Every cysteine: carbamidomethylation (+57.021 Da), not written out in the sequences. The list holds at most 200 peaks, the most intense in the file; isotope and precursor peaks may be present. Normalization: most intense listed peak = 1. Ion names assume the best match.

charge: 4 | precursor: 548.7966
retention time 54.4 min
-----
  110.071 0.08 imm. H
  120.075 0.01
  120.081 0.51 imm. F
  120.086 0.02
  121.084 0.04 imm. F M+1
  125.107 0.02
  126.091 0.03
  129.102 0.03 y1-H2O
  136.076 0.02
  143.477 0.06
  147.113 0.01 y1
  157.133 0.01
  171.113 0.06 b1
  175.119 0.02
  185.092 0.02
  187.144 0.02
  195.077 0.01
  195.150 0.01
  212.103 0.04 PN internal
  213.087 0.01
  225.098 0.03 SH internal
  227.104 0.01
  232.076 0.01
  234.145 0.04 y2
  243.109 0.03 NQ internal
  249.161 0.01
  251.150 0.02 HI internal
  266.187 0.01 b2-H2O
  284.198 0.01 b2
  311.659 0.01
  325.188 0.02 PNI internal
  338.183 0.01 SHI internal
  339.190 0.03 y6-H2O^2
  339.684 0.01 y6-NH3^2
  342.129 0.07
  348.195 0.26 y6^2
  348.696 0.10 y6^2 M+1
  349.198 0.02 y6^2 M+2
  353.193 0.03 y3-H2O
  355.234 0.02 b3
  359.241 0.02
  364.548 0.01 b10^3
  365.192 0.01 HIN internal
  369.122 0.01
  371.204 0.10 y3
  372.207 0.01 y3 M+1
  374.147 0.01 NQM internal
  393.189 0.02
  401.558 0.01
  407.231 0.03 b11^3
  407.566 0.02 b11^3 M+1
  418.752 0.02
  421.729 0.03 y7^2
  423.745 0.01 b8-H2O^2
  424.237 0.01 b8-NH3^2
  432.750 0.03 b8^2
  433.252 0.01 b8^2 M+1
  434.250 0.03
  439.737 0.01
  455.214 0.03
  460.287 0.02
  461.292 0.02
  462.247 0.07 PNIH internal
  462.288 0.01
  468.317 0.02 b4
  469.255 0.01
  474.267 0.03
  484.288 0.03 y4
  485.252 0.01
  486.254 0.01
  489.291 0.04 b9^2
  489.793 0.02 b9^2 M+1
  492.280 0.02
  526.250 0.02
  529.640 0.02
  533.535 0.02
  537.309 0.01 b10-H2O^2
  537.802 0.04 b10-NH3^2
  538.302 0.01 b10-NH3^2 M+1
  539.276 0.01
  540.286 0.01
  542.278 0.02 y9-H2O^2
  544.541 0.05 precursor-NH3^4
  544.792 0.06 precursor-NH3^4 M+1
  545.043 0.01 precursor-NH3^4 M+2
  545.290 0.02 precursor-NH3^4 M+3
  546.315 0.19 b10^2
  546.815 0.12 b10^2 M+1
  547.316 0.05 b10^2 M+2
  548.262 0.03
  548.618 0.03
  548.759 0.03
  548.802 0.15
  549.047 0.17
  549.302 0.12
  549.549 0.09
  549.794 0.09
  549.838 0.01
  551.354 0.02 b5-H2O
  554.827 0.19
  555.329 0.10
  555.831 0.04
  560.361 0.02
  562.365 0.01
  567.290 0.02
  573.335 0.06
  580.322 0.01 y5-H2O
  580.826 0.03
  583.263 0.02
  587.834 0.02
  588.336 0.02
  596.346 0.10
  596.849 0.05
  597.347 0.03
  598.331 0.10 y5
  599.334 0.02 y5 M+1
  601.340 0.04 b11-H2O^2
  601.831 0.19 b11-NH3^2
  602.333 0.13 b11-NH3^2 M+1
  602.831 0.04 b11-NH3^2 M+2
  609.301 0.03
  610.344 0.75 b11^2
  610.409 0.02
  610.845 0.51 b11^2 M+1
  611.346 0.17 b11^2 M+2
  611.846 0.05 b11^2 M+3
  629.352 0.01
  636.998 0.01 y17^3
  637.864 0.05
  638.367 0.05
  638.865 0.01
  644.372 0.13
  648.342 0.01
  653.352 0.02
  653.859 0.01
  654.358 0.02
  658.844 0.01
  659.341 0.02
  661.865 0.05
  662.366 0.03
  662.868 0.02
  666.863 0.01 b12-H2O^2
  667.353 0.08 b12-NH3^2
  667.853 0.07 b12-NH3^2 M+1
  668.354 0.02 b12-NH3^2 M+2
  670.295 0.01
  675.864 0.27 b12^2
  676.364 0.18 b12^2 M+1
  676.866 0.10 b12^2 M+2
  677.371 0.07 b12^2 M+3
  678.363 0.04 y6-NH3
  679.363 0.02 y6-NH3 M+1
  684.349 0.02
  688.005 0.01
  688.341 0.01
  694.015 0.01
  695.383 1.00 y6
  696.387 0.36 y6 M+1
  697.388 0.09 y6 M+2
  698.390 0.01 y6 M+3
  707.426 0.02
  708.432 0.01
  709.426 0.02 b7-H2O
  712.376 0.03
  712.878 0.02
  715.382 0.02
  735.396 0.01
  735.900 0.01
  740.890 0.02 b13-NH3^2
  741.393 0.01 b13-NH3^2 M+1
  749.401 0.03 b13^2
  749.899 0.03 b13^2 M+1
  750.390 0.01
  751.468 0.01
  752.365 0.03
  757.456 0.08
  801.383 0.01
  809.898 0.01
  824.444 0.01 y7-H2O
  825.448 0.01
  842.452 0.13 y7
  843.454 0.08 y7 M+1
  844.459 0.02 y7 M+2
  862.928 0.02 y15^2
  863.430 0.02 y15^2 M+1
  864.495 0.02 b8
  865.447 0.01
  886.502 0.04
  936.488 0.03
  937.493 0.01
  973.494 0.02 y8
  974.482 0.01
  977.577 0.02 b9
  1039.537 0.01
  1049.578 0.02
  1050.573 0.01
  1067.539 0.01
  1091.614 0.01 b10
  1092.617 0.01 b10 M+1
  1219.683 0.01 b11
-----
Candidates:
1) [Acetyl]-KLALTASHINQMFPNIHSK, probable, 90%
Modifications: acetylation on the N-terminus
Formula: C98H158N28O27S
Backbone bonds with an ion: 15 of 18
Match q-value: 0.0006
From protein: Condensin complex subunit dpy-26 (dpy-26, G5EGE9)
Measured neutral mass: 2191.157 Da

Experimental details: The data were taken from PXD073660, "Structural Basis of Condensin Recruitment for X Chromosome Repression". Sample species: Caenorhabditis elegans. Conditions of this sample: treatment: BS3 cross-linking; dose: 0.5 mM BS3; extract: in-gel trypsin digest of cross-linked bands. enzyme=trypsin. The instrument was Orbitrap Ascend.